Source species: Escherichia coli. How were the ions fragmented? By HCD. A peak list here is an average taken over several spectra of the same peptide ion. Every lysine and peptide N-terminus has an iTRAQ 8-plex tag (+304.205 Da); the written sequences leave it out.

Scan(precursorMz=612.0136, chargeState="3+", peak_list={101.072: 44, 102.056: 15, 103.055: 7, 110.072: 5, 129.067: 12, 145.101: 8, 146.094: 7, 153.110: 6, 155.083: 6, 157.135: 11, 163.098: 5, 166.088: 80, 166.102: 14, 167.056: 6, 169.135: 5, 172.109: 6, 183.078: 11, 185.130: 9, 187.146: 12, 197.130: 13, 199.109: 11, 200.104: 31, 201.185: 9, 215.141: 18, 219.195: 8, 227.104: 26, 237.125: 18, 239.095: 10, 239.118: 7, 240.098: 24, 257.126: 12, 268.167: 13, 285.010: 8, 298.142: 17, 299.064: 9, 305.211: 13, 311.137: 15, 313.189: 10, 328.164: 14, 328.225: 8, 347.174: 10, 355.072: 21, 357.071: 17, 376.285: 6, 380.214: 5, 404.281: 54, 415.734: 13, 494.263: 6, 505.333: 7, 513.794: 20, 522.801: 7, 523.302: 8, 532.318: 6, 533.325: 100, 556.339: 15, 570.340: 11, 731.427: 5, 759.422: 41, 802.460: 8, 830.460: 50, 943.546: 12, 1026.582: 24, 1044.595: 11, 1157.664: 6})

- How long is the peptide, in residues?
  Its length is 14 residues.

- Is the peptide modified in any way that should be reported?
  No modification to report.

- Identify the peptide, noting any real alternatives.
  VEPEALTLLAQQAF 99%

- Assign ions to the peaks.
  101.072,imm Q
102.056,imm E
166.088,y1+
237.125,y2+
298.142,int PEA
305.211,cleaved tag
313.189,int LAQ
328.164,int AQQ
328.225,int LTL
347.174,y3-H2O+
376.285,a1+
404.281,b1+
505.333,a2+
533.325,b2+
731.427,a4+
759.422,b4+
802.460,a5+
830.460,b5+
943.546,b6+
1026.582,b7-H2O+
1044.595,b7+
1157.664,b8+

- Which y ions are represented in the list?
  y1 and y2.

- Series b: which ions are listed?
  b1, b2, b4, b5, b6, b7 and b8.